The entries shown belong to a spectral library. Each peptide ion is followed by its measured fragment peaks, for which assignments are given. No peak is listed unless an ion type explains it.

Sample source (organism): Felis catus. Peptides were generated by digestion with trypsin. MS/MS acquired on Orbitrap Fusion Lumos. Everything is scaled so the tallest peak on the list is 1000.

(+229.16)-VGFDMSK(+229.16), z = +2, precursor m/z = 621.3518
230.169,1000 whole tag
301.243,196 a1
329.238,203 b1
376.275,349 y1
386.259,96 b2
463.306,125 y2
505.331,67 a3
533.327,75 b3
594.347,405 y3
612.345,69 prec-H2O²⁺
648.354,479 b4
709.374,103 y4
779.391,74 b5
856.446,52 y5
866.427,61 b6
913.460,475 y6
Confidence in the match: confident

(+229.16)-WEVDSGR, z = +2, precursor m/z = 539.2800
112.087,38 R-NH3 immonium
158.092,122 y1-NH3
175.118,143 y1
215.113,60 y2-NH3
230.170,240 whole tag
232.140,20 y2
301.162,13 y3-H2O
302.145,58 y3-NH3
319.172,934 y3
388.254,45 a1
416.248,93 b1
417.172,23 y4-NH3
434.198,25 y4
517.295,44 a2
530.274,86 prec-H2O²⁺
530.769,10 prec-NH3²⁺
533.266,115 y5
545.291,246 b2
616.362,24 a3
644.297,14 y6-H2O
644.359,125 b3
662.308,118 y6
759.385,1000 b4
818.421,15 a5
828.406,22 b5-H2O
846.416,108 b5
885.423,35 b6-H2O
Confidence in the match: confident